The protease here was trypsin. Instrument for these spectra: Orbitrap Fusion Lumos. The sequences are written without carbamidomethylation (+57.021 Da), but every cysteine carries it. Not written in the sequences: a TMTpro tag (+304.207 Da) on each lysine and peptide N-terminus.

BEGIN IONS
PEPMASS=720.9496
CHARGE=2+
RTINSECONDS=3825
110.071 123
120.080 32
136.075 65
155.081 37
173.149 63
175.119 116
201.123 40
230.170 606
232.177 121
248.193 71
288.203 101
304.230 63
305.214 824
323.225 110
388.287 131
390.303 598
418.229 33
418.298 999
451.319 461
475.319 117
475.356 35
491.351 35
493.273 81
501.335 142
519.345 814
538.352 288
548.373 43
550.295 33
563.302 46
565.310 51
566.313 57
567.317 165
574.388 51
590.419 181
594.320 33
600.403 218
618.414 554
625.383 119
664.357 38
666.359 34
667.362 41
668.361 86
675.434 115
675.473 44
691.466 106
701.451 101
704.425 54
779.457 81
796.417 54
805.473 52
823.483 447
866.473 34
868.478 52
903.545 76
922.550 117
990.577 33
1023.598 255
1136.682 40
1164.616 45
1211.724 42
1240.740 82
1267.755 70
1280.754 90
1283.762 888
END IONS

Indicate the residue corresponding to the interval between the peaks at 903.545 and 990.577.
Spacing 87.032 -> serine (S), residue mass 87.032.

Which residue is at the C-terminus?
Lysine, symbol K.

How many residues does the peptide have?
The peptide has 8 residues.

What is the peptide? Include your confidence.
  ITVTPSSK: very high, 99%

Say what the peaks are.
201.123 → int TV
305.214 → tag ion
390.303 → a1
418.298 → b1
451.319 → y1
491.351 → a2
501.335 → b2-H2O
519.345 → b2
538.352 → y2
590.419 → a3
600.403 → b3-H2O
618.414 → b3
625.383 → y3
701.451 → b4-H2O
704.425 → y4-H2O
805.473 → y5-H2O
823.483 → y5
903.545 → b6
922.550 → y6
990.577 → b7
1023.598 → y7